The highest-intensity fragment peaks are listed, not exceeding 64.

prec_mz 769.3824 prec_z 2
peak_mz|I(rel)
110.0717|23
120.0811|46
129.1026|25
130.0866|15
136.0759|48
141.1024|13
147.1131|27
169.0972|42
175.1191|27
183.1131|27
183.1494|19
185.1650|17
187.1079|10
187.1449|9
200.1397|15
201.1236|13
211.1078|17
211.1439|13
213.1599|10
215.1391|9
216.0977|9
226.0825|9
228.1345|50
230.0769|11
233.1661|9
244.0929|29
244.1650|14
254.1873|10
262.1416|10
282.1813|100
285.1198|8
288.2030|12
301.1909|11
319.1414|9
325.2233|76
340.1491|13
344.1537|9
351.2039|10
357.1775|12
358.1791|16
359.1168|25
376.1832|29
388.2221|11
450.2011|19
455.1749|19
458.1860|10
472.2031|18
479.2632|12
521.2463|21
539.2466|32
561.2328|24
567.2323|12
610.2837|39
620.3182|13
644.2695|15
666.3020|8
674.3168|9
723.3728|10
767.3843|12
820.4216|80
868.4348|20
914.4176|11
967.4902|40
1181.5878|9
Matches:
  LNEDVFPIAYNDK: 0.99
PTMs: none
Chemical formula: C70H104N16O23
Calculated mass: 1536.7460 Da
Error: +2.7 ppm
Matched intensity: 56%
Bonds covered: 11 of 12
Species: Caenorhabditis elegans
Precursor neutral mass: 1536.750 Da
Fragment assignments:
* 147.1131 = y1
* 262.1416 = y2
* 376.1832 = y3
* 539.2466 = y4
* 610.2837 = y5
* 723.3728 = y6
* 820.4216 = y7
* 967.4902 = y8
* 1181.5878 = y10
* 228.1345 = b2
* 357.1775 = b3
* 472.2031 = b4
* 129.1026 = y1-H2O
* 130.0866 = y1-NH3
* 211.1078 = b2-NH3
* 340.1491 = b3-NH3
* 455.1749 = b4-NH3
* 200.1397 = a2
* 183.1494 = int PI-CO
* 211.1439 = int PI
* 216.0977 = int NE-CO
* 226.0825 = int NE-H2O
* 230.0769 = int ND
* 244.0929 = int NE
* 282.1813 = int PIA
* 458.1860 = int NEDV
* 674.3168 = int PIAYND
* 120.0811 = immonium F
* 136.0759 = immonium Y

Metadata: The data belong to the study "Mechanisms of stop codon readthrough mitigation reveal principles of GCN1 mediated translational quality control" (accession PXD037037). Species listed for the study: Caenorhabditis elegans and Homo sapiens. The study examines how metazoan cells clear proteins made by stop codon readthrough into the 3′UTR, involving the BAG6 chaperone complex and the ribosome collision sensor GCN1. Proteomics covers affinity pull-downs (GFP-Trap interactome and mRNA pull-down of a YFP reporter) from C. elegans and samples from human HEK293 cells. The peptides result from digestion with trypsin. Fragmentation: HCD; instrument: Q Exactive HF.